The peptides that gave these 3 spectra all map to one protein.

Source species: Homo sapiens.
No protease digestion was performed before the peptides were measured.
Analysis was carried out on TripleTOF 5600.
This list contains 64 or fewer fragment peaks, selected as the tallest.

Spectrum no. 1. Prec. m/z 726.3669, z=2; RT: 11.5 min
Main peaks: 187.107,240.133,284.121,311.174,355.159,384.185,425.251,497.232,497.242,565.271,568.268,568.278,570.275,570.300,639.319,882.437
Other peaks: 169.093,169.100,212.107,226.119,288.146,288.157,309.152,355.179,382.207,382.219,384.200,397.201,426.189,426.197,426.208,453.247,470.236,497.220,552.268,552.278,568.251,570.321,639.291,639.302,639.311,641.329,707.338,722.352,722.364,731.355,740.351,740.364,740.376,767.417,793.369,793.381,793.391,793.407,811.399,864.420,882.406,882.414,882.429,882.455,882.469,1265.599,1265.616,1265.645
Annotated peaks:
- y2+, 187.107
- b3+, 284.121
- PGQT internal, 384.185
- PAA internal, 240.133
- b4+, 355.159
- b7+, 568.268
- b6+, 497.232
- b5+, 426.197
- y3+, 288.157
- b10-H2O+, 793.381
- b11+, 882.429
- b10+, 811.399
- PAAAAA internal, 453.247
- b8+, 639.311
- APG internal, 226.119
- b9-H2O+, 722.352
- b11-H2O+, 864.420
- y7+, 641.329
- b9+, 740.351
- PAAAA internal, 382.207
- b15+, 1265.616
- y6-H2O+, 552.278
Candidate peptides: {"DPAAAAAATAAPGQTPA": "90%"}

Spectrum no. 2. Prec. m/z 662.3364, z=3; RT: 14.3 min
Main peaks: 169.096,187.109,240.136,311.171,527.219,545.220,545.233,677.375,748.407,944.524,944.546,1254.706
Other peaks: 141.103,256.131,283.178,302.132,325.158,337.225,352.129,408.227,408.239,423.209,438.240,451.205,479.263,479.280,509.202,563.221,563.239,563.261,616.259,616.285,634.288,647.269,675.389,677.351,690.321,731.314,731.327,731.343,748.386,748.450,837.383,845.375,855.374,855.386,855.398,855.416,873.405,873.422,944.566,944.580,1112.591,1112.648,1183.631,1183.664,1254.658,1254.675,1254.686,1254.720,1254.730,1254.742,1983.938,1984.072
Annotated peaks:
- y2+, 187.109
- b11+, 944.524
- APA internal, 240.136
- b9+, 748.407
- y6-H2O+, 545.220
- APAA internal, 311.171
- b2+, 169.096
- y8+, 731.327
- PAPAAA internal, 479.263
- y10+, 873.405
- b15+, 1254.686
- y6+, 563.239
- a2+, 141.103
- PAS internal, 256.131
- y10-H2O+, 855.386
- b13+, 1112.591
- y7-H2O+, 616.259
- b14+, 1183.631
- y3+, 302.132
- b8+, 677.351
- PAPAA internal, 408.227
- b5+, 438.240
Candidate peptides: {"APTPAPAAAPVPAAAPASSSDPA": "99%"}

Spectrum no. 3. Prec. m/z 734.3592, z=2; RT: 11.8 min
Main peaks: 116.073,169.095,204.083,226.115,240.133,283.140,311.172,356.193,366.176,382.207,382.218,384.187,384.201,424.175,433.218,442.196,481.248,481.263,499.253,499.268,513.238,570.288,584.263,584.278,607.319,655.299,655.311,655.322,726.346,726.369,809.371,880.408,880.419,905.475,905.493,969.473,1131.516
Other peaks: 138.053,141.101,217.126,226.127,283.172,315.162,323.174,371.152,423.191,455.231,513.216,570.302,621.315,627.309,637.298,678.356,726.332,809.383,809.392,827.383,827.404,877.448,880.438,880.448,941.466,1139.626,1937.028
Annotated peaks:
- y5+, 499.253
- y4-H2O+, 384.187
- PGQ internal, 283.140
- PAA internal, 240.133
- y5-H2O+, 481.248
- PAAA internal, 311.172
- b7+, 584.263
- b6+, 513.238
- b5+, 442.196
- b8+, 655.299
- b12+, 969.473
- PAAAA internal, 382.207
- b11-H2O+, 880.419
- b5-H2O+, 424.175
- b9+, 726.346
- y6+, 570.288
- b10-H2O+, 809.383
- b10+, 827.383
- b8-H2O+, 637.298
- b4+, 371.152
- a12+, 941.466
- a8+, 627.309
Candidate peptides: {"SDPAAAAAATAAPGQTP": "99%"}

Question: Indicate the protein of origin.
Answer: Eukaryotic translation initiation factor 3 subunit F (EIF3F, O00303).

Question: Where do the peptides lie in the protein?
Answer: APTPAPAAAPVPAAAPASSSDPA (28-50), SDPAAAAAATAAPGQTP (47-63), DPAAAAAATAAPGQTPA (48-64).

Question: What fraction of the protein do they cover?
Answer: Coverage = 37/357 residues = 10%.